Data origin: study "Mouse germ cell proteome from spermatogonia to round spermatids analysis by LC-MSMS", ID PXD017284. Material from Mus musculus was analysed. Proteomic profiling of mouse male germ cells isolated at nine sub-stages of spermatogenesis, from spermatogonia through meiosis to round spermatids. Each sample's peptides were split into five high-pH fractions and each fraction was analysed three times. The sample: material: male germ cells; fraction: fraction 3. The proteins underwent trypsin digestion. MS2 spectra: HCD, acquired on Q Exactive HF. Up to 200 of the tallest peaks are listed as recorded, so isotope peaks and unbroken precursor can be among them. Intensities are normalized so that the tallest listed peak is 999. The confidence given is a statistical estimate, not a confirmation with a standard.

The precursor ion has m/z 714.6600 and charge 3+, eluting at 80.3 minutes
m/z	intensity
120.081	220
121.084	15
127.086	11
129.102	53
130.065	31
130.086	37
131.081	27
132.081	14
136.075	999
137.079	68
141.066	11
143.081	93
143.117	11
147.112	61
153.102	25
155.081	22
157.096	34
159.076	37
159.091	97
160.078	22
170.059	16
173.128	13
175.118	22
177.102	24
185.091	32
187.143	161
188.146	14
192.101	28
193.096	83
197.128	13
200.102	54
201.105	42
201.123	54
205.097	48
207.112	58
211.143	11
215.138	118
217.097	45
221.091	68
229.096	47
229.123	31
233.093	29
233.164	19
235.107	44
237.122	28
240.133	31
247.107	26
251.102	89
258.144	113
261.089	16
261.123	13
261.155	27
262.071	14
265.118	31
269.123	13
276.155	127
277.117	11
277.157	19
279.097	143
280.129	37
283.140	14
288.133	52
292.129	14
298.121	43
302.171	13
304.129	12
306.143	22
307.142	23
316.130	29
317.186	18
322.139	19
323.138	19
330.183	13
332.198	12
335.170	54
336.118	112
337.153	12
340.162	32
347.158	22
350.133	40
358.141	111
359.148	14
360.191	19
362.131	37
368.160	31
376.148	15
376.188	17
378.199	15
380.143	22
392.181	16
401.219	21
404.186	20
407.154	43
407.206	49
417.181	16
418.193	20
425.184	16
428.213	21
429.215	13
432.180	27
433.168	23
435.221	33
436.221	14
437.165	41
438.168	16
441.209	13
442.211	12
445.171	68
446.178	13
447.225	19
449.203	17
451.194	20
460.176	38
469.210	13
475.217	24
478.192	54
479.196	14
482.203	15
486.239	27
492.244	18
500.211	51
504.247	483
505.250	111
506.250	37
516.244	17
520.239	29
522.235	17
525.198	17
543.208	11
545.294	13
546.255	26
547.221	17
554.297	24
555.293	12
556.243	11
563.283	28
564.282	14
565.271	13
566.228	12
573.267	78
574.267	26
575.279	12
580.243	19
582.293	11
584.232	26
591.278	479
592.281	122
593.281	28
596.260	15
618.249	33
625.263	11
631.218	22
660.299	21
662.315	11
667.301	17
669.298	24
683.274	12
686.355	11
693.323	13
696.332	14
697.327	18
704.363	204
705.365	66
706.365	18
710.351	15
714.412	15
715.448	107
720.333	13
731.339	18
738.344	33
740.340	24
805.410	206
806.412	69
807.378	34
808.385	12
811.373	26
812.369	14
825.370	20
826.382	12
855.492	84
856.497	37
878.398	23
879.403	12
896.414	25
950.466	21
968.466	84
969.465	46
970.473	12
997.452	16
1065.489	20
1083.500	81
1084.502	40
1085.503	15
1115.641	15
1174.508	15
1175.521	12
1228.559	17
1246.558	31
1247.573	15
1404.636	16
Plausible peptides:
- AAGYDLFSAYDYTISPMEK: firm, 99%
Elemental formula: C98H140N20O32S | Precursor error: -3.8 ppm | Matched intensity: 74% | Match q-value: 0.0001 | Protein match: Deoxyuridine 5'-triphosphate nucleotidohydrolase (Dut, Q9CQ43) | Location: 43-61 | Residues the ladder does not order: Y4-D5, I14-S15, P16-M17
Assignments: imm F = 120.081 | imm F isotope = 121.084 | y1-H2O+ = 129.102 | y1-NH3+ = 130.086 | internal SA-CO = 131.081 | imm Y = 136.075 | imm Y isotope = 137.079 | internal SA-H2O = 141.066 | b2+ = 143.081 | y1+ = 147.112 | internal SP-CO = 157.096 | internal SA = 159.076 | internal IS-CO = 173.128 | internal SP = 185.091 | internal TI-CO = 187.143 | internal TI-CO isotope = 188.146 | internal GY-CO = 193.096 | internal TI-H2O = 197.128 | b3+ = 200.102 | internal IS = 201.123 | internal FS-CO = 207.112 | internal TI = 215.138 | internal FS-H2O = 217.097 | internal GY = 221.091 | internal ME-CO = 233.093 | internal FS = 235.107 | internal YT-CO = 237.122 | internal YT-H2O = 247.107 | internal YD-CO = 251.102 | y2-H2O+ = 258.144 | internal ME = 261.089 | internal YT = 265.118 | y2+ = 276.155 | y2+ isotope = 277.157 | internal YD = 279.097 | internal FSA-H2O = 288.133 | internal AGY = 292.129 | internal SPM-H2O = 298.121 | internal TIS = 302.171 | internal SAY-H2O = 304.129 | internal FSA = 306.143 | internal SPM = 316.130 | internal SAY = 322.139 | internal GYD = 336.118 | internal AYD = 350.133 | internal PME = 358.141 | internal YTI-H2O = 360.191 | internal DYT-H2O = 362.131 | internal DLF = 376.188 | internal YTI = 378.199 | internal DYT = 380.143 | internal YDL = 392.181 | internal AGYD = 407.154 | internal ISPM = 429.215 | internal SAYD = 437.165 | internal SAYD isotope = 438.168 | internal SPME = 445.171 | internal SPME isotope = 446.178 | internal GYDL = 449.203 | internal FSAY = 469.210 | b5+ = 478.192 | b5+ isotope = 479.196 | y4-H2O+ = 486.239 | y4+ = 504.247 | y4+ isotope = 505.250 | y4+ 2nd isotope = 506.250 | internal YDYT = 543.208 | a6+ = 563.283 | a6+ isotope = 564.282 | b6-H2O+ = 573.267 | b6-H2O+ isotope = 574.267 | b6+ = 591.278 | b6+ isotope = 592.281 | b6+ 2nd isotope = 593.281 | y17+++ = 667.301 | y6-H2O+ = 686.355 | y6+ = 704.363 | y6+ isotope = 705.365 | y6+ 2nd isotope = 706.365 | a7+ = 710.351 | b7-H2O+ = 720.333 | b7+ = 738.344 | y7+ = 805.410 | y7+ isotope = 806.412 | b8+ = 825.370 | b9-H2O+ = 878.398 | b9-H2O+ isotope = 879.403 | b9+ = 896.414 | y8-H2O+ = 950.466 | y8+ = 968.466 | y8+ isotope = 969.465 | y8+ 2nd isotope = 970.473 | y9-H2O+ = 1065.489 | y9+ = 1083.500 | y9+ isotope = 1084.502 | y9+ 2nd isotope = 1085.503 | b11+ = 1174.508 | b11+ isotope = 1175.521 | y10-H2O+ = 1228.559 | y10+ = 1246.558 | y12+ = 1404.636